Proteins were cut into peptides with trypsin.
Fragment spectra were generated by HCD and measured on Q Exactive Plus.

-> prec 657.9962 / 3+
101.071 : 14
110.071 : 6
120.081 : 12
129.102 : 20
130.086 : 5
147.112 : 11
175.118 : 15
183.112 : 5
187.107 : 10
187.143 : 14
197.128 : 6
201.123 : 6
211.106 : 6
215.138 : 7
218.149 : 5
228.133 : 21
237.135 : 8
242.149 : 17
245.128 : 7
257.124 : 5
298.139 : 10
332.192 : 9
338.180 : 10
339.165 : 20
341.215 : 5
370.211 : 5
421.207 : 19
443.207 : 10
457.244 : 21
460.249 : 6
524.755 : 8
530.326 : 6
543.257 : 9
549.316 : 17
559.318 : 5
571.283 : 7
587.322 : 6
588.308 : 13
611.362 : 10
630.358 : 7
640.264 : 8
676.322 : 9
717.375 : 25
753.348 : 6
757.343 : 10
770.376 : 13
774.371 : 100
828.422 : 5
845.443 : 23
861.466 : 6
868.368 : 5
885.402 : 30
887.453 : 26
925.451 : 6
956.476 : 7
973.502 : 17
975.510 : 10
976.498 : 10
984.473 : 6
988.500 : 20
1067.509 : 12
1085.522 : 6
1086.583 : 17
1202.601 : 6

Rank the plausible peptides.
DGKNQNIDVTLGEQQNAK
Match probability: 99%

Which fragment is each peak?
101.071: imm. Q
129.102: y1-H2O
130.086: y1-NH3
147.112: y1
187.143: internal-TL-CO
197.128: internal-TL-H2O
201.123: y2-NH3
215.138: internal-TL
218.149: y2
228.133: internal-NI
257.124: internal-QQ
332.192: y3
443.207: b8²⁺
460.249: y4
571.283: y5-NH3
588.308: y5
640.264: b6-NH3
753.348: b7-NH3
757.343: y7-NH3
770.376: b7
774.371: y7
868.368: b8-NH3
885.402: b8
887.453: y8
956.476: a9
984.473: b9
988.500: y9
1067.509: b10-H2O
1085.522: b10
1202.601: y11

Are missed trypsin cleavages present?
missed=1; after K3.

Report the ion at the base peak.
The peak at m/z 774.371 is the ion y7, which here means the last 7 residues (GEQQNAK), charge 1+.

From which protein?
peptidase Do (VC_0566, Q9KUF5), residues 349 to 366.

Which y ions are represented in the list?
y1, y2, y3, y4, y5, y7, y8, y9 and y11.